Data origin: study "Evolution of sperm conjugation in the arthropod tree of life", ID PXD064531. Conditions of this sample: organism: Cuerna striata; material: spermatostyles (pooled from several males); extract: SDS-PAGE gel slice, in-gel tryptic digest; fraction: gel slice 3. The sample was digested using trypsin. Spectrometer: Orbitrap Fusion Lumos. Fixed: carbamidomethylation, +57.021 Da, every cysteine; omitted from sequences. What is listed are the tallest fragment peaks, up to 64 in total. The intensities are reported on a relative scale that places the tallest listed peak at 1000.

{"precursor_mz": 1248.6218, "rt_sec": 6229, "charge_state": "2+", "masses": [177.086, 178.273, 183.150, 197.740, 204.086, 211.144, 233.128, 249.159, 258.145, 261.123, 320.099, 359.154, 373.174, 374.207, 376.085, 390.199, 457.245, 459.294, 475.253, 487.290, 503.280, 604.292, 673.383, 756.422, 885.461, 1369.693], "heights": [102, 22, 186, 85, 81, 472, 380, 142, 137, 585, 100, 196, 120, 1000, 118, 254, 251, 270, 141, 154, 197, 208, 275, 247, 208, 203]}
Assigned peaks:
390.199 → y3 +NEK
503.280 → y4 +L
673.383 → y6 +GL
211.144 → b2 +LP
374.207 → b3 +Y
487.290 → b4 +I
258.145 → y2-H2O
373.174 → y3-NH3
756.422 → y7-CH4SO
885.461 → y8-CH4SO
1369.693 → y12-CH4SO
183.150 → a2
459.294 → a4
233.128 → internal-PY-CO
261.123 → internal-PY
359.154 → internal-TEQ
475.253 → internal-PYIT
Candidate sequences:
* LPYITEQFADLQQEM[Oxidation]GLLNEK, 0.90
Modifications: oxidation on M15 | Elemental formula: C111H174N26O37S | Calculated mass: 2495.2254 Da | Intensity explained: 82% | Source protein: DUF4795 domain-containing protein (g.27942, A0A1B6GVF0) | Location: 194-214 | Neutral mass: 2495.229 Da | Order taken from the database: L1-P2, T5-M15, G16-L17, N19-K21